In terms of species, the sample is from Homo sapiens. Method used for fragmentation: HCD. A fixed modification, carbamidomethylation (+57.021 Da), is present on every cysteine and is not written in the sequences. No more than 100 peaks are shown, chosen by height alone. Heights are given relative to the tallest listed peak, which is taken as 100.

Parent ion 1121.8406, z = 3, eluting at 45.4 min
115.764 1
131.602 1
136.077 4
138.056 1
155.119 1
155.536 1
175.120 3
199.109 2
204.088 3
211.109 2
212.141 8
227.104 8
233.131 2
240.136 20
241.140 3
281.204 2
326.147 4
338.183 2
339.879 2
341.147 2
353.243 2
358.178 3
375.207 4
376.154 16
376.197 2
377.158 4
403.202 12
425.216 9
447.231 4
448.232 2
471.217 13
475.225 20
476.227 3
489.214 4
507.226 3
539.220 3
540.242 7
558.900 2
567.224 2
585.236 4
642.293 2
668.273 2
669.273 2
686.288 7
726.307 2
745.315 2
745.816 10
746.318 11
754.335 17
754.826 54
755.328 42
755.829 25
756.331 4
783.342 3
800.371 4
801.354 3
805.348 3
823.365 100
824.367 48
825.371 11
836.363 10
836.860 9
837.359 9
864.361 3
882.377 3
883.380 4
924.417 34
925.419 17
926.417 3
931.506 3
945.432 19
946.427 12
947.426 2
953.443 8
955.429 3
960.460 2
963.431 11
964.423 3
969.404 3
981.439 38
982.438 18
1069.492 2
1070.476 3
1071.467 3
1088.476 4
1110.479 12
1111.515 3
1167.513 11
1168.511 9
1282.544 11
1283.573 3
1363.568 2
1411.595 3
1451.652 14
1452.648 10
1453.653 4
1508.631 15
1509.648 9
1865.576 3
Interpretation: QYSTNWSAERSRLNYPENGWTPGEDSYR
Est. probability: 90%
PTMs: none
Error: +0.7 ppm
Share of listed intensity explained: 37%
Bonds covered: 10 of 27
Protein: Neuropilin-1 (NRP1, O14786)
Protein's organism: Homo sapiens
Measured neutral mass: 3362.500 Da
Identified fragments:
175.12  y1
338.18  y2
425.22  y3
540.24  y4
726.31  y6
823.37  y7
924.42  y8
1110.48  y9
1167.51  y10
754.34  y13^2+
326.15  y5-H2O^2+
805.35  y7-H2O
745.32  y13-H2O^2+
745.82  y13-NH3^2+
1283.57  y22-H2O^2+
341.15  int PEN
489.21  int STNW
136.08  immonium Y
746.32  y13-NH3^2+ 13C
824.37  y7 13C
825.37  y7 13C2
925.42  y8 13C
926.42  y8 13C2
1168.51  y10 13C